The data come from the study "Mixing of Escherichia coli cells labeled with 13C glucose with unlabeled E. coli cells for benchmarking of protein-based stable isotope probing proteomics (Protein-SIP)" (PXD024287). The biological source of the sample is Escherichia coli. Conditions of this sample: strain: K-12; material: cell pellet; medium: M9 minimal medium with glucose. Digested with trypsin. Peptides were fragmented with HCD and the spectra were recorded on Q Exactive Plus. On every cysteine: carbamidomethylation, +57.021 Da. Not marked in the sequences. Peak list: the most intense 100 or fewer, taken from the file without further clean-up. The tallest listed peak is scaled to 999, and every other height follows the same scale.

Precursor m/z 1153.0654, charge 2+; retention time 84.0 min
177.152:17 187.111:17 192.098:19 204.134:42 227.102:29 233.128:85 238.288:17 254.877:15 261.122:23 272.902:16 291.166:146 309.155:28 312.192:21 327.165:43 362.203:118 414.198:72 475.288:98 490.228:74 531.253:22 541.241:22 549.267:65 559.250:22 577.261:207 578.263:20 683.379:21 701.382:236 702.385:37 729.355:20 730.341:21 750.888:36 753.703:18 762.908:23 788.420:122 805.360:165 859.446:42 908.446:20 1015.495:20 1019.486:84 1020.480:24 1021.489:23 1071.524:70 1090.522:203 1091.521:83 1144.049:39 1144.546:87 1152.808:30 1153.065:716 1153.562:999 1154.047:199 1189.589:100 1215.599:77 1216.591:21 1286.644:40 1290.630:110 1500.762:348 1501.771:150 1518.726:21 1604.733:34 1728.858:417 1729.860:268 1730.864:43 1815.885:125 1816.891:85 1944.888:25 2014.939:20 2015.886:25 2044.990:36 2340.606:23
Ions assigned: [(204.134, "y2 +GK"), (291.166, "y3 +S"), (362.203, "y4 +A"), (475.288, "y5 +L"), (701.382, "y7 +PE"), (788.420, "y8 +S"), (859.446, "y9 +A"), (1019.486, "y10 +C"), (1090.522, "y11 +A"), (1189.589, "y12 +V"), (1290.630, "y13 +T"), (1500.762, "y15 +PL"), (750.888, "y15++"), (1728.858, "y17 +PM"), (1815.885, "y18 +S"), (908.446, "y18++"), (2044.990, "y20 +TQ"), (1071.524, "y21++ +P"), (261.122, "b2 +YP"), (490.228, "b4 +TQ"), (577.261, "b5 +S"), (805.360, "b7 +PM"), (1015.495, "b9 +PL"), (1215.599, "b11 +TV"), (1286.644, "b12 +A"), (1604.733, "b15 +CAS"), (2014.939, "b19"), (187.111, "y2-NH3"), (683.379, "y7-H2O"), (559.250, "b5-H2O"), (233.128, "a2"), (549.267, "a5"), (1144.049, "prec-H2O++"), (1144.546, "prec-NH3++"), (1153.065, "prec++"), (227.102, "int PE"), (309.155, "int PTQ-H2O"), (312.192, "int PLT"), (327.165, "int PTQ"), (414.198, "int PTQS"), (578.263, "b5 M+1"), (702.385, "y7 M+1"), (1091.521, "y11 M+1"), (1153.562, "prec++ M+1"), (1501.771, "y15 M+1"), (1729.860, "y17 M+1"), (1730.864, "y17 M+2"), (1816.891, "y18 M+1")]
Rank 1: YPTQSPMPLTVACASPELASGK
Confidence: 0.99
Modified residues: only the fixed ones; Chemical formula: C100H161N25O33S2; Calculated mass: 2304.1130 Da; Precursor error: +1.4 ppm; Backbone bonds with an ion: 16 of 21; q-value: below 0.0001; Taxon: Escherichia coli; Stretches of unproven order: T3-Q4, P6-M7, P8-L9, P16-E17, G21-K22